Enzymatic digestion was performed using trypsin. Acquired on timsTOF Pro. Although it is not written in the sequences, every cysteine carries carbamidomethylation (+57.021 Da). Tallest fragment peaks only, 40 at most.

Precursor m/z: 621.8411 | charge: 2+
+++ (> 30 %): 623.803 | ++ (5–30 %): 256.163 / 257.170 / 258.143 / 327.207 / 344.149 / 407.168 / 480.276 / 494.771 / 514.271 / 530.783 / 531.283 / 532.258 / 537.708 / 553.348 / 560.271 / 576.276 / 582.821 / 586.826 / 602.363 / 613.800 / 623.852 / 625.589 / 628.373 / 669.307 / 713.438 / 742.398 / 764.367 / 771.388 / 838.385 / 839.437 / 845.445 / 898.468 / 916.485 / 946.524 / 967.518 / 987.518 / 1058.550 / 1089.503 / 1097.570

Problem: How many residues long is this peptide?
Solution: Length: 12 residues.

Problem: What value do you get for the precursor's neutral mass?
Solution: That works out to 1241.668 Da: (m/z − 1.00728) × 2.

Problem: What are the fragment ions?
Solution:
602.363: y5
845.445: y7
916.485: y8
987.518: y9
1058.550: y10
256.163: b3
327.207: b4
967.518: b10
258.143: y2-H2O
898.468: y8-H2O

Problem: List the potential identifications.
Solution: ALAAAQDRVAEK (very strong, 99%)

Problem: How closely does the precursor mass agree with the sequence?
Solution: Computed m/z 621.8437, giving -4.1 ppm error.